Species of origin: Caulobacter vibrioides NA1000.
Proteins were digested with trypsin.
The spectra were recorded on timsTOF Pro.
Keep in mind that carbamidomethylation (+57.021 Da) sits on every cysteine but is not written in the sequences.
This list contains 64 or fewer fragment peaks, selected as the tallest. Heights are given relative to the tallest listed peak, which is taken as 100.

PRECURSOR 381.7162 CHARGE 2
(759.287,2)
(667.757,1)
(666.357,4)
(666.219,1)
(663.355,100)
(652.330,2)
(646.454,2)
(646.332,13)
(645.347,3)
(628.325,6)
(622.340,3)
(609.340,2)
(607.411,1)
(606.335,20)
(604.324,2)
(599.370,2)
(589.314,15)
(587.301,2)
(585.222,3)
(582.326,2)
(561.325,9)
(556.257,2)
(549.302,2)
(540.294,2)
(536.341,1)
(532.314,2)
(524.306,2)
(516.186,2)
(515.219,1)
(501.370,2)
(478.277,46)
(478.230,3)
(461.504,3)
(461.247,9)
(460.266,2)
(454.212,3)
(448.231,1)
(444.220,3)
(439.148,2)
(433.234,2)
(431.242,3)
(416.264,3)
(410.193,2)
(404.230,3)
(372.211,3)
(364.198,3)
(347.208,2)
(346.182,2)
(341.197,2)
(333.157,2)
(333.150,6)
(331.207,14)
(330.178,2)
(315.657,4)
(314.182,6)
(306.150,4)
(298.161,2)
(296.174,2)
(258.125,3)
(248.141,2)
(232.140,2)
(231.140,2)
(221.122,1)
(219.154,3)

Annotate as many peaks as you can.
- y2+ +GR, 232.14
- y3+ +V, 331.21
- y4+ +F, 478.28
- y5+ +Q, 606.34
- y6+ +G, 663.36
- y3-NH3+, 314.18
- y4-H2O+, 460.27
- y4-NH3+, 461.25
- y5-NH3+, 589.31
- y6-NH3+, 646.33
- int GQF, 333.16

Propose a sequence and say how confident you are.
1) VGQFVGR: 99%

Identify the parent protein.
Sec-independent protein translocase protein TatB (tatB, B8GX56), residues 33 to 39.

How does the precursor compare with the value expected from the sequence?
Since the calculated m/z is 381.7165, the error works out to -0.8 ppm.

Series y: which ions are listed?
y2, y3, y4, y5 and y6.